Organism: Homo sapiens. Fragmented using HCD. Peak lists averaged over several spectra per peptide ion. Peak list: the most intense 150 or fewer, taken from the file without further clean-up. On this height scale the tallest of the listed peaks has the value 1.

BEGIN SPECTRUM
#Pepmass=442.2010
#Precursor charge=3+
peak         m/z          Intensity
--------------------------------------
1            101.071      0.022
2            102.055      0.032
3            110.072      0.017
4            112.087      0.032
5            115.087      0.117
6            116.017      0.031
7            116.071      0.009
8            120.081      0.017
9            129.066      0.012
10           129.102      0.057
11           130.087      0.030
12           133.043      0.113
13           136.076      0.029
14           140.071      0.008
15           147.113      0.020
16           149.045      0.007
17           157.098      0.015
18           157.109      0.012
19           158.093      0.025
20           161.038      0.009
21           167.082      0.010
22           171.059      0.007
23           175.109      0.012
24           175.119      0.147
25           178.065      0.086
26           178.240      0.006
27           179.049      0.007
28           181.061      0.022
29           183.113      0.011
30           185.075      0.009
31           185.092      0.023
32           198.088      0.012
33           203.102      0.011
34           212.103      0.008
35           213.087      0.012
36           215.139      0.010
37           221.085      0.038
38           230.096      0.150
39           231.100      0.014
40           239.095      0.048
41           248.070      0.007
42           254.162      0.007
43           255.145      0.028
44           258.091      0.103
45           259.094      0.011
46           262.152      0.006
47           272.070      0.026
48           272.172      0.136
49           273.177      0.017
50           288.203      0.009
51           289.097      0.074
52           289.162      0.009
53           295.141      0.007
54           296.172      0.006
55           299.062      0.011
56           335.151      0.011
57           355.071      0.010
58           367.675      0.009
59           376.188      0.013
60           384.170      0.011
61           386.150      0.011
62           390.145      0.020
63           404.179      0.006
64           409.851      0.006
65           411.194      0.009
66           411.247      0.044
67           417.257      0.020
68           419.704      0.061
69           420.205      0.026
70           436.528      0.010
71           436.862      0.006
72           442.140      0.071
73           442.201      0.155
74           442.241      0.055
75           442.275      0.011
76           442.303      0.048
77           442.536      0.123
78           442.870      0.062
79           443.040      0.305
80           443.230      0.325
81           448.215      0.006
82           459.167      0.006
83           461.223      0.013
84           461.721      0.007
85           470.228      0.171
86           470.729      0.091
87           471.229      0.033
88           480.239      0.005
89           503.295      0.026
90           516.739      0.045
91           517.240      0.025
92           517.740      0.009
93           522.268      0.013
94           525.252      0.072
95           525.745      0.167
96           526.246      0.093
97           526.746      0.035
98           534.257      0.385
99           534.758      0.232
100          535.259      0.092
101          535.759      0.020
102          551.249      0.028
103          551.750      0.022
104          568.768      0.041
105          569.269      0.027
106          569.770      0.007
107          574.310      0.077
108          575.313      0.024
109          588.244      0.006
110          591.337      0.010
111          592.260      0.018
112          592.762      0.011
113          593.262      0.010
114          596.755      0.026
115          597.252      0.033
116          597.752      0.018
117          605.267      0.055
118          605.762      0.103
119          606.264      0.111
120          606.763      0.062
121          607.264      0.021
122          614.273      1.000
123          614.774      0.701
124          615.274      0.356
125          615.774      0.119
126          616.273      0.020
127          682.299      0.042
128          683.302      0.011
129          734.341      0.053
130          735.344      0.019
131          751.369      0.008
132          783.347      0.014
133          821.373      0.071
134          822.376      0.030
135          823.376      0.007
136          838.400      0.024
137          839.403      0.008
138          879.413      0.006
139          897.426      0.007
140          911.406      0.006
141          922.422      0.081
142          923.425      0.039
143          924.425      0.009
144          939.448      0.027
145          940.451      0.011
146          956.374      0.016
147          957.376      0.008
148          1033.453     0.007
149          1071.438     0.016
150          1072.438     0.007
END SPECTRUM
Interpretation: PC(cam)QTSC(cam)YRPR [firm, 99%]
Formula: C53H85N19O17S2
Monoisotopic mass: 1323.5812 Da
Order taken from the database: Y7-R8
Explained peaks:
* 101.071 = imm(Q)
* 112.087 = imm(R-NH3)
* 133.043 = imm(C(cam))
* 136.076 = imm(Y)
* 157.109 = y1-H2O
* 158.093 = y1-NH3
* 175.119 = y1
* 230.096 = a2
* 231.100 = a2 M+1
* 248.070 = internal SC(cam)
* 254.162 = y2-H2O
* 255.145 = y2-NH3
* 258.091 = b2
* 259.094 = b2 M+1
* 272.172 = y2
* 273.177 = y2 M+1
* 289.097 = internal C(cam)Q
* 296.172 = y4++
* 367.675 = y5-NH3++
* 376.188 = y5++
* 386.150 = b3
* 390.145 = internal C(cam)QT
* 409.851 = y9+++
* 411.194 = y6-NH3++
* 411.247 = y3-NH3
* 419.704 = y6++
* 420.205 = y6++ M+1
* 436.528 = parent-NH3+++
* 436.862 = parent-NH3+++ M+1
* 442.201 = parent+++
* 461.223 = y7-H2O++
* 461.721 = y7-H2O++ M+1
* 470.228 = y7++
* 470.729 = y7++ M+1
* 471.229 = y7++ M+2
* 525.252 = y8-H2O++
* 525.745 = y8-NH3++
* 526.246 = y8-NH3++ M+1
* 526.746 = y8-NH3++ M+2
* 534.257 = y8++
* 534.758 = y8++ M+1
* 535.259 = y8++ M+2
* 535.759 = y8++ M+3
* 574.310 = y4-NH3
* 575.313 = y4-NH3 M+1
* 591.337 = y4
* 605.267 = y9-H2O++
* 605.762 = y9-NH3++
* 606.264 = y9-NH3++ M+1
* 606.763 = y9-NH3++ M+2
* 607.264 = y9-NH3++ M+3
* 614.273 = y9++
* 614.774 = y9++ M+1
* 615.274 = y9++ M+2
* 615.774 = y9++ M+3
* 734.341 = y5-NH3
* 735.344 = y5-NH3 M+1
* 751.369 = y5
* 821.373 = y6-NH3
* 822.376 = y6-NH3 M+1
* 823.376 = y6-NH3 M+2
* 838.400 = y6
* 839.403 = y6 M+1
* 922.422 = y7-NH3
* 923.425 = y7-NH3 M+1
* 924.425 = y7-NH3 M+2
* 939.448 = y7
* 940.451 = y7 M+1